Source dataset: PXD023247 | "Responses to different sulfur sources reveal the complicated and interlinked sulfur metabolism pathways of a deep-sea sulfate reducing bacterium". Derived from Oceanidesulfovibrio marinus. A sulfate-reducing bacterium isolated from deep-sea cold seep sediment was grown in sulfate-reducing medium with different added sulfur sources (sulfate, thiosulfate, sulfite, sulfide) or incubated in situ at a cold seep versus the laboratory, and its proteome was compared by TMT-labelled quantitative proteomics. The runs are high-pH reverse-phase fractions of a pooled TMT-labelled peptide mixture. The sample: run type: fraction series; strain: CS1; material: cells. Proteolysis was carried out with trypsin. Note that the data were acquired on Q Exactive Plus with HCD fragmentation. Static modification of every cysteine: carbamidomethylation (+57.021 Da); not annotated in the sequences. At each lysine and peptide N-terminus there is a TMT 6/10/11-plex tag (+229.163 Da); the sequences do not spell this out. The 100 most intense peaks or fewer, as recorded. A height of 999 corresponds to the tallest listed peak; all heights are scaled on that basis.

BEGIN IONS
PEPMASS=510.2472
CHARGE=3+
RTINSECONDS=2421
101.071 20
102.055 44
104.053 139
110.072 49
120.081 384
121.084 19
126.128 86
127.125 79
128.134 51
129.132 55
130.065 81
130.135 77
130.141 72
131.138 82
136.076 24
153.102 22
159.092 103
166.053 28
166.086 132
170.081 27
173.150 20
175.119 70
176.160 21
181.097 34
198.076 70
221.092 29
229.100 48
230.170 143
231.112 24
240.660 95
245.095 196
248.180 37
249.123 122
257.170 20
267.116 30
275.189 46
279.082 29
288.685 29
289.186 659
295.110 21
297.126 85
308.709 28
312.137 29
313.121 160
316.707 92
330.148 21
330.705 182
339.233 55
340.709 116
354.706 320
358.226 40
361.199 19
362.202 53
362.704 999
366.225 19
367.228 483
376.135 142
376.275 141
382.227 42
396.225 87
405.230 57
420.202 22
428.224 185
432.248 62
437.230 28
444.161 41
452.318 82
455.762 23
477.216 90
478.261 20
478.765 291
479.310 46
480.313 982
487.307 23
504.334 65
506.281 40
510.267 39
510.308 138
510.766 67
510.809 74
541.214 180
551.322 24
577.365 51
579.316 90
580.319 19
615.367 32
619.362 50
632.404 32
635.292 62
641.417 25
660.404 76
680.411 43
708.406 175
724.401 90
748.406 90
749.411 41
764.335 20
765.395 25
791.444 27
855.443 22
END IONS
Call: MAFWESQMNR
How sure: very likely, 90%
Not ruled out: none found
Mods: only the fixed ones; Theoretical neutral mass: 1527.7165 Da; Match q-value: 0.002; Protein match: 4Fe-4S dicluster domain-containing protein (DQK91_21730, A0A6P1ZAH7); Location: 196-205; Organism: Oceanidesulfovibrio marinus; Neutral mass: 1527.720 Da; Order taken from the database: M1-A2, S6-Q7, M8-N9
Peak identities:
120.081  imm. F
230.170  whole tag
104.053  imm. M
159.092  imm. W
579.316  b3+
126.128  tag reporter
131.138  tag reporter
127.125  tag reporter
130.135  tag reporter
130.141  tag reporter
175.119  y1+
432.248  b2+
635.292  y5+
129.132  tag reporter
128.134  tag reporter
102.055  imm. E
765.395  b4+
551.322  a3+
420.202  y3+
764.335  y6+
101.071  imm. Q
121.084  imm. F isotope
580.319  b3+ isotope